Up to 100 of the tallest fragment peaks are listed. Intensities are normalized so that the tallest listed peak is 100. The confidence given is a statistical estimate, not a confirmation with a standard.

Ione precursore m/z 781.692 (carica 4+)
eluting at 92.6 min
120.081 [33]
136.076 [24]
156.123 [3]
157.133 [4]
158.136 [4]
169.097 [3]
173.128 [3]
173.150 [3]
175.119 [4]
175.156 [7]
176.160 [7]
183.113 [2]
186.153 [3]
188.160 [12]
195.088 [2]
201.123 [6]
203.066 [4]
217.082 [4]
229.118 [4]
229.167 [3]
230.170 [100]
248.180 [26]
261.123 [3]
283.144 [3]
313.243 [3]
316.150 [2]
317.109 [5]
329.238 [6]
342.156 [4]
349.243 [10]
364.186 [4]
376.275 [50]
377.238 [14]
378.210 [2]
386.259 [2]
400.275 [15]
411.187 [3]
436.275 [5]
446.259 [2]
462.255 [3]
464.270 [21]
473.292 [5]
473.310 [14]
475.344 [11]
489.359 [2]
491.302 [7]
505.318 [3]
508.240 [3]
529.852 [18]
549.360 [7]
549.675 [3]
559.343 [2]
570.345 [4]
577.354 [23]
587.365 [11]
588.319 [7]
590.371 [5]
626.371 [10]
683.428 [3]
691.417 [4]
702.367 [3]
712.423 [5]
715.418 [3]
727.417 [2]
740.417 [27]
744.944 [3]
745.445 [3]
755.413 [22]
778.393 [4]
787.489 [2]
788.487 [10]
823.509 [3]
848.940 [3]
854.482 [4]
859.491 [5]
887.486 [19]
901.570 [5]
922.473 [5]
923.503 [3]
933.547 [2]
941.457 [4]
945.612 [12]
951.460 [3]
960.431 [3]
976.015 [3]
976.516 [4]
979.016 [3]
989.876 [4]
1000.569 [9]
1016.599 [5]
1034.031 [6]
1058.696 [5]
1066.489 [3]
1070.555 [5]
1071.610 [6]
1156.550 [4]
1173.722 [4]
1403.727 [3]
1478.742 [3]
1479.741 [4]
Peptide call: [TMT6plex]-FSLYFLAYEDK[TMT6plex]N[Deamidated]DIPK[TMT6plex]DK[TMT6plex]
Certainty: 0.99
Mods: a TMT 6/10/11-plex tag on the N-terminus, a TMT 6/10/11-plex tag on K11, deamidation on N12, a TMT 6/10/11-plex tag on K16 and a TMT 6/10/11-plex tag on K18 | Molecular formula: C136[13C]16H231N25[15N]4O40 | Calculated monoisotopic mass: 3122.7351 Da | Bonds covered: 13 of 17 | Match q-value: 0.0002 | Protein's organism: Mus musculus
What each peak is: 376.275 is y1 | 491.302 is y2 | 945.612 is y4 | 473.310 is y4++ | 1058.696 is y5 | 529.852 is y5++ | 1173.722 is y6 | 587.365 is y6++ | 823.509 is y8++ | 377.238 is b1 | 464.270 is b2 | 577.354 is b3 | 740.417 is b4 | 887.486 is b5 | 1000.569 is b6 | 1071.610 is b7 | 1478.742 is b10 | 976.015 is b12++ | 473.292 is y2-H2O | 446.259 is b2-H2O | 559.343 is b3-H2O | 349.243 is a1 | 436.275 is a2 | 549.360 is a3 | 712.423 is a4 | 859.491 is a5 | 173.128 is internal SL-CO | 183.113 is internal SL-H2O | 201.123 is internal SL | 229.118 is internal DI | 364.186 is internal SLY | 570.345 is internal PK[TMT6plex]D | 588.319 is internal DK[TMT6plex]N[Deamidated] | 683.428 is internal DIPK[TMT6plex] | 120.081 is imm. F | 136.076 is imm. Y | 230.170 is intact tag | 976.516 is b12++ isotope | 1479.741 is b10 isotope

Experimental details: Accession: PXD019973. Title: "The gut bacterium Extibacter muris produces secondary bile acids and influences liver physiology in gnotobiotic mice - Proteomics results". The material is from Mus musculus. Recorded for this sample: material: liver. Proteins were digested with trypsin. Data were collected on Q Exactive HF.